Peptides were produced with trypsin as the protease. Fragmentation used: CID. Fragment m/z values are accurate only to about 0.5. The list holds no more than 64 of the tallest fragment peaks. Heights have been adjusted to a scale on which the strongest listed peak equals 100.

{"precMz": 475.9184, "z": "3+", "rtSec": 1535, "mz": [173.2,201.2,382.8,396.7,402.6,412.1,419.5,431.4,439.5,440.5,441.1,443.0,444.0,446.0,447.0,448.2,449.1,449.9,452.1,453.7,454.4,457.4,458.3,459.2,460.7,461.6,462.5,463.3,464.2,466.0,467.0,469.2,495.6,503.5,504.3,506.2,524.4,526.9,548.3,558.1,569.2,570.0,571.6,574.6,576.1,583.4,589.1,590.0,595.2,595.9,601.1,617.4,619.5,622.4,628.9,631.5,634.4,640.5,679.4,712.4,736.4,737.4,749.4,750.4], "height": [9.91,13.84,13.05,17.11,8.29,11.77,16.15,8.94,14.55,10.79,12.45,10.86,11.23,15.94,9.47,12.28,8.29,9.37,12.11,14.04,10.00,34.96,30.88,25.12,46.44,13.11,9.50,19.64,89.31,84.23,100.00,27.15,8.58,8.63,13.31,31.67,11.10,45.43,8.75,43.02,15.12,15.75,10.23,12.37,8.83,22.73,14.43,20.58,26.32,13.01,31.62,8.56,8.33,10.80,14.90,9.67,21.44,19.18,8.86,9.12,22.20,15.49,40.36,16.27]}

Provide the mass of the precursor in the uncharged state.
Neutral mass = 3 × (m/z − 1.00728) = 1424.733 Da.

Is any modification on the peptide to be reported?
No, none.

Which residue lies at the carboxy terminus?
It is lysine (K).

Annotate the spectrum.
419.5 y4; 506.2 y5 +S; 634.4 y6 +Q; 622.4 b6; 679.4 b7 +G; 396.7 b8++ +L; 460.7 b9++ +Q; 504.3 b10++ +S; 583.4 b12++ +GT; 640.5 b13++ or y13-H2O++

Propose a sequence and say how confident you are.
QSHGVIGLQSGTNK [95%]

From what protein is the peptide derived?
Transgelin (A0A8W8LEQ3), residues 186 to 199; the same sequence is also encoded elsewhere (other genes: 4).